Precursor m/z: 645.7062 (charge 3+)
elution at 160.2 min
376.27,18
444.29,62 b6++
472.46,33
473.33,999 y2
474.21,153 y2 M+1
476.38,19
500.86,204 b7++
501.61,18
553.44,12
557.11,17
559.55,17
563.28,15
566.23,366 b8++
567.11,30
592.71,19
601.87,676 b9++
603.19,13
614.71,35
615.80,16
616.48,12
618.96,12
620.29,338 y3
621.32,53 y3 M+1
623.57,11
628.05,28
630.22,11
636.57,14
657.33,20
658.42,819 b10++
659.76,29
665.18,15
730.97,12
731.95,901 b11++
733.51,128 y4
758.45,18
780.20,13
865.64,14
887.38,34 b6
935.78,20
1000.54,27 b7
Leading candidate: (+229.16)-DITAQEIMALFPK(+229.16)
Confidence: 99%
Modified residues: a TMT 6/10/11-plex tag on the N-terminus and a TMT 6/10/11-plex tag on K13
Calculated mass: 1934.0953 Da
Precursor mass error: +0.8 ppm
Explained intensity: 91%
Protein match: Ribosome production factor 1 (PAPYR_6219, A0ABQ8UI52)
Taxon: Paratrimastix pyriformis
Peptide ends: one end was not made by the enzyme
Residues the ladder does not order: D1-E6, P12-K13

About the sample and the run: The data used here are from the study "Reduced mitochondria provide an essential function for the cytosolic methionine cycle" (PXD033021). The biological material was derived from Paratrimastix pyriformis. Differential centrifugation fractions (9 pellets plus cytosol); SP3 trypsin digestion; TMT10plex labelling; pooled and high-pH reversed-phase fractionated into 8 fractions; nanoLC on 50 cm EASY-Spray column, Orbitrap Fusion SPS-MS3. Experimental condition: material: cells; tmt channels: differential centrifugation subcellular fractions (LOPIT). Digestion: trypsin. Mass spectrometer Orbitrap Fusion, fragmentation CID. Fragment masses are of low resolution, good to about 0.5 m/z.